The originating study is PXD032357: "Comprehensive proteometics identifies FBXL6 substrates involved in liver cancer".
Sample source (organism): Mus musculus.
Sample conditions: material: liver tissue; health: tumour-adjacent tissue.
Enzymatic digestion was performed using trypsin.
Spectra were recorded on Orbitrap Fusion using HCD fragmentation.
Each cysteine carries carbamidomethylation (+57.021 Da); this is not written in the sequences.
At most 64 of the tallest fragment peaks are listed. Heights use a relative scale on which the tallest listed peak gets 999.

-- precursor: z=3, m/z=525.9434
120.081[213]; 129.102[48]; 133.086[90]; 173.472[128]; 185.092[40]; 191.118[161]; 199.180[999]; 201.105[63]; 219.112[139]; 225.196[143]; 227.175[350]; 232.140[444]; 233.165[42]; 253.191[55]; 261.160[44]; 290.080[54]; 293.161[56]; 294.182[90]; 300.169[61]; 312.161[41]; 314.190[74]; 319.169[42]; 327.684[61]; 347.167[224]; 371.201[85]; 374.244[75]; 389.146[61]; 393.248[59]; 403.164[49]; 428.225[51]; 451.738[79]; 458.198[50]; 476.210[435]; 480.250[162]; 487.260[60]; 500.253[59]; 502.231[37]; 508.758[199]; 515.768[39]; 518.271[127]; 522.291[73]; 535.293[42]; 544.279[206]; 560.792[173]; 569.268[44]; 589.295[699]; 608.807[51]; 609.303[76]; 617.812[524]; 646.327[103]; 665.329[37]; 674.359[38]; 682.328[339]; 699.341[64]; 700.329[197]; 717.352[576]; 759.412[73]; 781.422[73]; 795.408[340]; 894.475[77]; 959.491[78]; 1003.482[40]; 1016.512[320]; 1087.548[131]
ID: DPNK[GG]LVLCEVFK
Match probability: 90%
Also possible: none close
PTMs: a diglycine remnant of ubiquitin on K4 | Molecular formula: C70H114N18O21S | Calculated monoisotopic mass: 1574.8127 Da | Intensity explained: 15% | Backbone bonds with an ion: 7 of 11 | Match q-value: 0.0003 | From protein: Glutamine synthetase (Glul, P15105) | Location: 92-103 | Species: Mus musculus | Residues whose order the peaks leave open: D1-K4, F11-K12
Labelled peaks: y2 (294.182) | y3 (393.248) | y4 (522.291) | y5 (682.328) | y6 (795.408) | y7 (894.475) | b4 (569.268) | b6 (781.422) | y1-H2O (129.102) | b5-NH3 (665.329) | a2 (185.092) | immonium F (120.081)